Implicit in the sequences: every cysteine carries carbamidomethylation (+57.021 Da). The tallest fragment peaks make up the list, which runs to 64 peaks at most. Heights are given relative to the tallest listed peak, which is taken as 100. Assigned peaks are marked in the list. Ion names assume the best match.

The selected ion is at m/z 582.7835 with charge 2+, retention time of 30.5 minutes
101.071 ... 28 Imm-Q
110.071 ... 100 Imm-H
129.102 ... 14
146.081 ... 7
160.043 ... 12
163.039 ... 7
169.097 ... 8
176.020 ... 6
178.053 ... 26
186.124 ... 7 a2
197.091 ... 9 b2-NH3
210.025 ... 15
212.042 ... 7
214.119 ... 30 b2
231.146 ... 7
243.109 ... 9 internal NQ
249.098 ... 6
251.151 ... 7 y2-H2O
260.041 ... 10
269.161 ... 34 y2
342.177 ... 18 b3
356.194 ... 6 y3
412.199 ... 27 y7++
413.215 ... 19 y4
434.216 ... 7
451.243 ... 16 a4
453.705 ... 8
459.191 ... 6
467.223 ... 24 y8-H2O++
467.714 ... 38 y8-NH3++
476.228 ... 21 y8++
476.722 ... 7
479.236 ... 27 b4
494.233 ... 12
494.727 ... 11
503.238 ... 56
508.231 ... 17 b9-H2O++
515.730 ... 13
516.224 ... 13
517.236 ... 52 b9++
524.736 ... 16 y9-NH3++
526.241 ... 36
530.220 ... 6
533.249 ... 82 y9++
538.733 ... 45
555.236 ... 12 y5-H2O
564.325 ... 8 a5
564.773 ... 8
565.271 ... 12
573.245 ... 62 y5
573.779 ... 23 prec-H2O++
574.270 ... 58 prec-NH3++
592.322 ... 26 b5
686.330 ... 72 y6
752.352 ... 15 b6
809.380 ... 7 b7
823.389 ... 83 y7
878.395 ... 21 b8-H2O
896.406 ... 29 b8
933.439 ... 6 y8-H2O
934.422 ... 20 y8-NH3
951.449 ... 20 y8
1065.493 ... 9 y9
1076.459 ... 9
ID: VNQHLCGSHL, probability 99%
Calculated mass: 1163.5506 Da
Cleavages seen: 9 of 9
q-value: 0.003
Measured neutral mass: 1163.552 Da
Order taken from the database: none

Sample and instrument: The sample was prepared from Homo sapiens. Conditions of this sample: genotype: CPE knockout. Was there a digestion step? No, the peptides were measured without protease treatment. Spectra from Orbitrap Exploris 480.